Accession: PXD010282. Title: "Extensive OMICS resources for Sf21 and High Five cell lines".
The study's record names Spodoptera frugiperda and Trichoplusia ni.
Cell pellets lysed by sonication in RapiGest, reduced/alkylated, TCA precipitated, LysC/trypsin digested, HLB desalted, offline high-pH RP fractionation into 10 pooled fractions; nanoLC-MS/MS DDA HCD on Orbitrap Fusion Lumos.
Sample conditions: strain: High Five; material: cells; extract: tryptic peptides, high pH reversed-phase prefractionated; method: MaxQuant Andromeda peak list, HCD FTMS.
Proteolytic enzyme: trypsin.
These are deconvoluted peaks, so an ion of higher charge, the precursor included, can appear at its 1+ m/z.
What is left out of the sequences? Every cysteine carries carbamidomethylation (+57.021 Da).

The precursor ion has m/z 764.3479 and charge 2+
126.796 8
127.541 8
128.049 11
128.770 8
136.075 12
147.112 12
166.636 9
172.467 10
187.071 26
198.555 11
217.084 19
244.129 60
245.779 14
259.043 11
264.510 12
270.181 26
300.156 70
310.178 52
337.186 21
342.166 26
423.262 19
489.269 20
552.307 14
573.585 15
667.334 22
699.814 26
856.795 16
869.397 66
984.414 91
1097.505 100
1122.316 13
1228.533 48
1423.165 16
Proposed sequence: EGLMLDSN[+0.9840]DELYK
Assignment confidence: high, 98%
Mods: deamidation on N8
Matched intensity: 63%
Order not fixed by the main ion series: S7-N8
Ion assignments:
126.796 8 ?
127.541 8 ?
128.049 11 ?
128.770 8 ?
136.075 12 imm Y
147.112 12 y1
166.636 9 ?
172.467 10 ?
187.071 26 b2
198.555 11 ?
217.084 19 ?
244.129 60 ?
245.779 14 ?
259.043 11 ?
264.510 12 ?
270.181 26 ?
300.156 70 b3
310.178 52 y2
337.186 21 ?
342.166 26 ?
423.262 19 y3
489.269 20 ?
552.307 14 y4
573.585 15 ?
667.334 22 y5
699.814 26 y12²⁺
856.795 16 ?
869.397 66 y7
984.414 91 y8
1097.505 100 y9
1122.316 13 ?
1228.533 48 y10
1423.165 16 ?